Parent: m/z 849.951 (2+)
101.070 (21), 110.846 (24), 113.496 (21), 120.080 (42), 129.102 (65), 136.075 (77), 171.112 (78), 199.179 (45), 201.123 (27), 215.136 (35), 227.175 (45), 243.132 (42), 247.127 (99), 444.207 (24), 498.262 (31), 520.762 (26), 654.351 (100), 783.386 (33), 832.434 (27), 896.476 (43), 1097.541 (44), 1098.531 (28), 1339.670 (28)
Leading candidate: VAAQQGVELGSGIEIID - 0.99
Modified residues: none; Chemical formula: C73H123N19O27; Calculated mass: 1697.8836 Da; Explained intensity: 64%; Bonds covered: 8 of 16; Protein's organism: Vibrio cholerae; Neutral mass: 1697.887 Da; Termini: one end was not made by the enzyme
Annotation:
ion	m/z
immonium Q	101.070
b2	171.112
int(II-CO)	199.179
int(EL-CO)	215.136
int(II)	227.175
int(EL)	243.132
y2	247.127
b5	498.262
b7	654.351
b8	783.386
b9	896.476
b12	1097.541
b14	1339.670

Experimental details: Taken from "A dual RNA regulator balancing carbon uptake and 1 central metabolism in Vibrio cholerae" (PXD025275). Species sampled: Vibrio cholerae O1 biovar El Tor str. N16961. For digestion, trypsin was used. The instrument in this experiment was Q Exactive Plus; ions were fragmented by HCD.